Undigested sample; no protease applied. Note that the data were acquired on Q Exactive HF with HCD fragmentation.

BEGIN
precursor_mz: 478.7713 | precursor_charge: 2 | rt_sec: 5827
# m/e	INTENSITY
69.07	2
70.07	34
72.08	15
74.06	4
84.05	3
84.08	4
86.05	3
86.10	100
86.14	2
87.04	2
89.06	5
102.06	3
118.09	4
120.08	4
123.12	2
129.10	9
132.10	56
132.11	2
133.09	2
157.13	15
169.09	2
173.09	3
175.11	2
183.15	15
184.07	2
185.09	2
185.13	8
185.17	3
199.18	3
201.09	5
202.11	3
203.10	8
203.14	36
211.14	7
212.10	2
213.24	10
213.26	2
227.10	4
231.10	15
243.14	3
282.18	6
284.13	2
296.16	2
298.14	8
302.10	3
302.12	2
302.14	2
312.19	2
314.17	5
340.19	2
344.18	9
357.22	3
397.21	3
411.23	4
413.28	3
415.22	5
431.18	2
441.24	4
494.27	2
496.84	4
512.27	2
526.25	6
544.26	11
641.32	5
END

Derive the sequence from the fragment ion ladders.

A neutral mass of 955.528 Da follows from the precursor at m/z 478.7713 with charge 2+.

Series: y; read from: C-terminus; start: water plus a proton (19.018):
y1 132.10: +113.08 = L/I
y2 203.14: +71.04 = A
y4 413.28: +210.14 = a gap consistent with L/I + P
Remainder from the last y ion to MH+: 543.26 = an unresolved gap

Reading from the N-terminal end, the b series starts at a proton (1.007):
b2 231.10: +230.09 = a gap consistent with E + T, or M + V
b3 344.18: +113.08 = L/I
b4 415.22: +71.04 = A
b5 544.26: +129.04 = E
b6 641.32: +97.06 = P
Beyond the last b ion, up to the whole peptide (MH+, less water): 297.20 = an unresolved gap

The complement of y 203.14 lies 113.08 from b 641.32: L/I

Result: <gap 230.09>LAEPLAL, incomplete where a mass is shown. Any L could be I.

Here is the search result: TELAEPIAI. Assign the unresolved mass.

230.09 Da is TE, whose residues add up to 230.090.
The peptide's calculated mass is 955.523 Da.

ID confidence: 99%
Matched peaks: L/I immonium (86.10) | y1 (132.10) | y2 (203.14) | P immonium (70.07) | int PI-CO (183.15) | b2 (231.10) | b5 (544.26) | b3 (344.18) | int AEP (298.14) | y2-H2O (185.13) | a2 (203.10) | int PI (211.14) | int PIA (282.18) | b5-H2O (526.25) | int ELA (314.17) | b6 (641.32) | b4 (415.22) | int AE (201.09) | int EP (227.10) | int LAEP (411.23) | a1 (74.06) | E-H2O immonium (84.05) | y4 (413.28) | int EL (243.14) | E immonium (102.06) | b4-H2O (397.21) | int AE-CO (173.09) | int EPI (340.19) | int ELA-H2O (296.16)